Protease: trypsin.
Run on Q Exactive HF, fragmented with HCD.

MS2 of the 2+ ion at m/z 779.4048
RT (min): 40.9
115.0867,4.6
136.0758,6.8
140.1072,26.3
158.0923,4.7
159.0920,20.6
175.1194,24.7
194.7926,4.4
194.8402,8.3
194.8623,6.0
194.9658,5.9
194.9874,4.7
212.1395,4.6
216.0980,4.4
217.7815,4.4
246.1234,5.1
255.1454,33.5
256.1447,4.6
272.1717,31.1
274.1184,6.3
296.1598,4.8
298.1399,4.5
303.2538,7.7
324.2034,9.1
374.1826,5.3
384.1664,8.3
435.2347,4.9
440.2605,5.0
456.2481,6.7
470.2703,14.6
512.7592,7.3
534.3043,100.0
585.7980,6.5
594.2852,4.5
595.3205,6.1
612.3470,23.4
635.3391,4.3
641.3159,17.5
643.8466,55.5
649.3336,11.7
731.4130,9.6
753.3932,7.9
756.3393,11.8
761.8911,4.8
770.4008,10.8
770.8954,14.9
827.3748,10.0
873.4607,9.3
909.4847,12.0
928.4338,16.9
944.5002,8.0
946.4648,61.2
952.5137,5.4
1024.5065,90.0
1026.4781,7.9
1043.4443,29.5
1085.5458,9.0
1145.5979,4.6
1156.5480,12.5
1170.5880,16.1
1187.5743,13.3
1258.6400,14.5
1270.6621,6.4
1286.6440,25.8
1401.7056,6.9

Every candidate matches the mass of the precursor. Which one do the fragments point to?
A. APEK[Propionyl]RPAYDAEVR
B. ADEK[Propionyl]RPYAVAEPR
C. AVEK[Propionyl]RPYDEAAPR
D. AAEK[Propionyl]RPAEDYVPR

Option D: AAEK[Propionyl]RPAEDYVPR. Looking at matched b and y ions, we get 2 for A, 4 for B, 4 for C and 14 for D.

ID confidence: 90%
Peak assignments: 175.1194 = y1 | 272.1717 = y2 | 534.3043 = y4 | 649.3336 = y5 | 946.4648 = y8 | 643.8466 = y10^2+ | 456.2481 = b4 | 612.3470 = b5 | 909.4847 = b8 | 1024.5065 = b9 | 512.7592 = b9^2+ | 1187.5743 = b10 | 594.2852 = b10^2+ | 1286.6440 = b11 | 158.0923 = y1-NH3 | 255.1454 = y2-NH3 | 1085.5458 = y9-NH3 | 635.3391 = y10-NH3^2+ | 595.3205 = b5-NH3 | 115.0867 = a2 | 1258.6400 = a11 | 770.4008 = parent-H2O^2+ | 770.8954 = parent-NH3^2+ | 298.1399 = internal PAE | 470.2703 = internal EK[Propionyl]R | 136.0758 = Imm-Y